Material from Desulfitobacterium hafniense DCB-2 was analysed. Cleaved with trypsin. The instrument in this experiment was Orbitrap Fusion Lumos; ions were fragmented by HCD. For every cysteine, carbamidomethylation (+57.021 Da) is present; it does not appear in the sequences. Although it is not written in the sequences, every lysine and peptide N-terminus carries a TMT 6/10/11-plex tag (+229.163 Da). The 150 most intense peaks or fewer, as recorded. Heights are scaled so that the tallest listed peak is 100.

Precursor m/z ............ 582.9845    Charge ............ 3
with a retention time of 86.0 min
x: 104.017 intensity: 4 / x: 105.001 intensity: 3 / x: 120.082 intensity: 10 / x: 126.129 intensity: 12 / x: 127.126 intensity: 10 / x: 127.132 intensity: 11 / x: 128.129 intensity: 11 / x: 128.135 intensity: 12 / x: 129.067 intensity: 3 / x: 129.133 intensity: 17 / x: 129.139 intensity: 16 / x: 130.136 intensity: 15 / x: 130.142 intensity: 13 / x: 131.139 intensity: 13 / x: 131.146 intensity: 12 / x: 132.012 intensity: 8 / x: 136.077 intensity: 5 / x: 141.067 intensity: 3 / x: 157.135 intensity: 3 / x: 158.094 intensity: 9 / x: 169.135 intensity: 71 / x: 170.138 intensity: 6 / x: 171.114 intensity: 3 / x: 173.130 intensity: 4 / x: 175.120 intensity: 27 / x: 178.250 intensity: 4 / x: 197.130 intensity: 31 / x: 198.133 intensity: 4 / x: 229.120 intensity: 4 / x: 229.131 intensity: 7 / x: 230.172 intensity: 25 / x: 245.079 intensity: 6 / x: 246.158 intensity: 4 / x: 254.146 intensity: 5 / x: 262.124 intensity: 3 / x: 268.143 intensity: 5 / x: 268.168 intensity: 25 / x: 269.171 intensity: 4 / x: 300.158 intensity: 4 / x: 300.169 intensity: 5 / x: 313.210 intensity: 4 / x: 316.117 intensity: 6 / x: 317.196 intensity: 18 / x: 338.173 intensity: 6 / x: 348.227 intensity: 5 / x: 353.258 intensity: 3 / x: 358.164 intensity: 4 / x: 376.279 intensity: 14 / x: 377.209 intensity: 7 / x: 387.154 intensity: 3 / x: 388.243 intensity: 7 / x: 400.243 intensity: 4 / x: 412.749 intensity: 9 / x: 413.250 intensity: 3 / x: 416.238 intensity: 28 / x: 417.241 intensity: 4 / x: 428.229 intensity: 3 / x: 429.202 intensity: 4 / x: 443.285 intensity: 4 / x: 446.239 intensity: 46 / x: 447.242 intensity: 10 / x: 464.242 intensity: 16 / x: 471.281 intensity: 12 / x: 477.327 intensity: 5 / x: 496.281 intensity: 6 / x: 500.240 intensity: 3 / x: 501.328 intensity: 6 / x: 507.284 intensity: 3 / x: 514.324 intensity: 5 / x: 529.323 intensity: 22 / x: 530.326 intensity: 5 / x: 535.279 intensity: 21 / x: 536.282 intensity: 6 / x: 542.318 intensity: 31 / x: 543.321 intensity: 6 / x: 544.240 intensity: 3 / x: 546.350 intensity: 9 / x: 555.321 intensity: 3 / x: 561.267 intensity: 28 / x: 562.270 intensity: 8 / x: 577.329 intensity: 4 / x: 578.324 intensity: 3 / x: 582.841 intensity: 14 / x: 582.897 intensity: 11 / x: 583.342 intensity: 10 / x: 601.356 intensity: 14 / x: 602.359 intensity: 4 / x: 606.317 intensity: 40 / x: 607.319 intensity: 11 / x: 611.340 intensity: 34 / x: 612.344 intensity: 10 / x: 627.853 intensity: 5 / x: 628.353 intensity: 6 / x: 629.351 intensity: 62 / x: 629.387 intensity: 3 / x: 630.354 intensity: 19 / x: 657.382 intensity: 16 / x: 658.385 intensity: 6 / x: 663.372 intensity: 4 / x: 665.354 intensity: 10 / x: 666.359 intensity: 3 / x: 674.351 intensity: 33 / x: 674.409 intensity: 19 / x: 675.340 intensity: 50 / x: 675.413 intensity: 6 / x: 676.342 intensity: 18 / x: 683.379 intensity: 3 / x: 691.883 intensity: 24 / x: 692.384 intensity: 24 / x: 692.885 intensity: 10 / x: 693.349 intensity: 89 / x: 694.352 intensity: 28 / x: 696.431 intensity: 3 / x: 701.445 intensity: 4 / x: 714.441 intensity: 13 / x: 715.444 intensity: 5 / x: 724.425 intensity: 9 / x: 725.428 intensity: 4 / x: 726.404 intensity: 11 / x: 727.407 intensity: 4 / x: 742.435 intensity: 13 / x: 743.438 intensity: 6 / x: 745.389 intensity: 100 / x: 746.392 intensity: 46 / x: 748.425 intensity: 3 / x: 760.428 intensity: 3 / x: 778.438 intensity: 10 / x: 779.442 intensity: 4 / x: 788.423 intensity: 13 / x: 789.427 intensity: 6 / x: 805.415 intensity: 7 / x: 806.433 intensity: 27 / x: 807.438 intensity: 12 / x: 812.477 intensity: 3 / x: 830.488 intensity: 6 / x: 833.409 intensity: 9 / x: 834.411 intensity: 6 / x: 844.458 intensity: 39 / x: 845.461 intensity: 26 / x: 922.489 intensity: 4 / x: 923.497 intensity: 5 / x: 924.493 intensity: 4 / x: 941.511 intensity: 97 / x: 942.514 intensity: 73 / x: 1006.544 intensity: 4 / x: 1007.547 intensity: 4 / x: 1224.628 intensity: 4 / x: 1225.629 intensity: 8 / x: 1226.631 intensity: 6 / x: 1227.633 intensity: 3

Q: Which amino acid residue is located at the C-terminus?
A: Arginine, i.e. R.

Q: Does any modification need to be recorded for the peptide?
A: Yes, this peptide carries oxidation on M1.

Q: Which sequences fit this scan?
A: {"M(ox)SAASIPVALDEAAR": 0.99}

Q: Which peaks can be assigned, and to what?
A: 126.129 [tag reporter]; 127.126 [tag reporter]; 127.132 [tag reporter]; 128.129 [tag reporter]; 128.135 [tag reporter]; 129.133 [tag reporter]; 129.139 [tag reporter]; 130.136 [tag reporter]; 130.142 [tag reporter]; 131.139 [tag reporter]; 131.146 [tag reporter]; 158.094 [y1-NH3]; 169.135 [int(PV-CO)]; 170.138 [int(PV-CO) isotope]; 171.114 [int(VA)]; 175.120 [y1]; 197.130 [int(PV)]; 198.133 [int(PV) isotope]; 229.120 [int(LD)]; 229.131 [y2-NH3]; 230.172 [whole tag]; 245.079 [int(DE)]; 246.158 [y2]; 268.168 [int(PVA)]; 269.171 [int(PVA) isotope]; 300.158 [int(ALD)]; 300.169 [y3-NH3]; 316.117 [int(DEA)]; 317.196 [y3]; 358.164 [int(LDE)]; 377.209 [b1]; 387.154 [int(DEAA)]; 400.243 [b2-CH4SO]; 428.229 [y4-H2O]; 429.202 [int(ALDE)]; 446.239 [y4]; 447.242 [y4 isotope]; 464.242 [b2]; 471.281 [b3-CH4SO]; 496.281 [int(PVALD)]; 507.284 [a3]; 535.279 [b3]; 536.282 [b3 isotope]; 542.318 [b4-CH4SO]; 543.321 [b4-CH4SO isotope]; 544.240 [y5-NH3]; 561.267 [y5]; 562.270 [y5 isotope]; 578.324 [a4]; 606.317 [b4]; 607.319 [b4 isotope]; 629.351 [b5-CH4SO]; 630.354 [b5-CH4SO isotope]; 665.354 [a5]; 666.359 [a5 isotope]; 674.351 [y6]; 675.340 [b5-H2O]; 676.342 [b5-H2O isotope]; 693.349 [b5]; 694.352 [b5 isotope]; 742.435 [b6-CH4SO]; 743.438 [b6-CH4SO isotope]; 745.389 [y7]; 746.392 [y7 isotope]; 778.438 [a6]; 779.442 [a6 isotope]; 788.423 [b6-H2O]; 789.427 [b6-H2O isotope]; 806.433 [b6]; 807.438 [b6 isotope]; 844.458 [y8]; 845.461 [y8 isotope]; 923.497 [y9-H2O]; 924.493 [y9-H2O isotope]; 941.511 [y9]; 942.514 [y9 isotope]

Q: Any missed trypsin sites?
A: The peptide contains none.

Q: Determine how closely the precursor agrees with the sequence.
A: Theory gives m/z 582.9801; the error is then +7.5 ppm.

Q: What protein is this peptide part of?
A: Beta-ketoacyl-[acyl-carrier-protein] synthase III (fabH, B8FRS6), residues 284 to 298.

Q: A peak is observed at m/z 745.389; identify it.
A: The peak at m/z 745.389 is y7: the last 7 residues (ALDEAAR), charge 1+.